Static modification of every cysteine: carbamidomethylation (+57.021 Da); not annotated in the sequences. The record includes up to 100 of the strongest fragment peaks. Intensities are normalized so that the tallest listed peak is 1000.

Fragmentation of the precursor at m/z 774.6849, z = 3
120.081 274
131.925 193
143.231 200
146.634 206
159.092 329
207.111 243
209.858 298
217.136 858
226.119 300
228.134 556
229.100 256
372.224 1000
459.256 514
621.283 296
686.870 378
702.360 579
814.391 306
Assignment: MLPMFNTPEETEEAGWSPQK (confidence 0.60)
Labelled peaks: y3+ = 372.224, y4+ = 459.256, y6+ = 702.360, a2+ = 217.136, int(PQ) = 226.119, int(PM) = 229.100, immonium F = 120.081, immonium W = 159.092

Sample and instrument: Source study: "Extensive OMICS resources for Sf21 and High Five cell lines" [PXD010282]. Species listed for the study: Spodoptera frugiperda and Trichoplusia ni. Peptides were generated by digestion with trypsin. Peaks come from MaxQuant's processed lists, in which most multiply charged fragments are given as 1+.